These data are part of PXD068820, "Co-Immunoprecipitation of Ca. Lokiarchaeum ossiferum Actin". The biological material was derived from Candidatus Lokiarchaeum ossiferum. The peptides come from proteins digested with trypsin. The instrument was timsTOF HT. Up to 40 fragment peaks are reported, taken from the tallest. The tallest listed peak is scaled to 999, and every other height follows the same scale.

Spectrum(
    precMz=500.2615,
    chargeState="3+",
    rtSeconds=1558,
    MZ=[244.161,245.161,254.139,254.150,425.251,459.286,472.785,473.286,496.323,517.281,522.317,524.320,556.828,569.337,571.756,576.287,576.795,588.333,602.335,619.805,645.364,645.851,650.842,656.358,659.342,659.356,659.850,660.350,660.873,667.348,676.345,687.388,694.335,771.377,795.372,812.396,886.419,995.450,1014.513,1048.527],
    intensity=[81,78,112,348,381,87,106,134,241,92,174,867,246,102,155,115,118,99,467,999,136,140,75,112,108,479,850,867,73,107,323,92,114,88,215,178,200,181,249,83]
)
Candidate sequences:
  FLSHKDDSPDLPK [99%]
PTMs: none
Calculated monoisotopic mass: 1497.7464 Da
Precursor mass error: +10.9 ppm
Explained intensity: 26%
Bonds covered: 10 of 12
Taxon: Bos taurus
Order not fixed by the main ion series: P9-D10, P12-K13
Ion assignments: y11++ (619.805) | y12++ (676.345) | y9+ (1014.513) | y8+ (886.419) | b10++ (571.756) | y10++ (576.287) | y6+ (656.358) | y12-H2O++ (667.348) | y5+ (569.337) | y7+ (771.377) | y2+ (244.161)